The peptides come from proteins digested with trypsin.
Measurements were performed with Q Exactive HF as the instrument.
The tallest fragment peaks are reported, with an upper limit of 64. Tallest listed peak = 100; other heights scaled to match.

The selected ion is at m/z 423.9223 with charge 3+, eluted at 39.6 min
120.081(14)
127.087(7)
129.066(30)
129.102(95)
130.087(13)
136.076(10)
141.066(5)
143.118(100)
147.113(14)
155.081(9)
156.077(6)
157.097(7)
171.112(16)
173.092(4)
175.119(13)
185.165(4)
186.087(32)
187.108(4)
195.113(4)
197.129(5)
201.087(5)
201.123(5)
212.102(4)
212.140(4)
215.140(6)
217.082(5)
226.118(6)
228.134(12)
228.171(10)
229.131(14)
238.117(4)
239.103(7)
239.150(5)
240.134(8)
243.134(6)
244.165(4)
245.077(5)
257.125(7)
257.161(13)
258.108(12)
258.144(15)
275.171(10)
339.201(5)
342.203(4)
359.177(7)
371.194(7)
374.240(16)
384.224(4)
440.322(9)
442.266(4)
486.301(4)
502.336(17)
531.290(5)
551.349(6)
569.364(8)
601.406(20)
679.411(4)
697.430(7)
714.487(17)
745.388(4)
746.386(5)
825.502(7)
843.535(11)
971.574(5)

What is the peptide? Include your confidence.
AVGAGAELVKVQK (0.99)

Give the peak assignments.
y1	147.11
y2	275.17
y3	374.24
y4	502.34
y5	601.41
y6	714.49
y7	843.54
y9(2+)	486.30
b2	171.11
b3	228.13
y1-H2O	129.10
y1-NH3	130.09
y2-H2O	257.16
y2-NH3	258.14
a2	143.12
internal GAG	186.09
internal GAGA	257.13
internal GAE	258.11
internal ELV	342.20
internal GAEL	371.19
internal LVKV	440.32

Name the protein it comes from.
60S ribosomal protein L4-B (ALT_6222, A0AAN4TBU4, Aspergillus lentulus), residues 175 to 187 (shared; other genes: 1).

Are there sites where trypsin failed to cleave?
Count: 1. Location: after K10.

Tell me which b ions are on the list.
b2 and b3.

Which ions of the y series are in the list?
y1, y2, y3, y4, y5, y6, y7 and y9.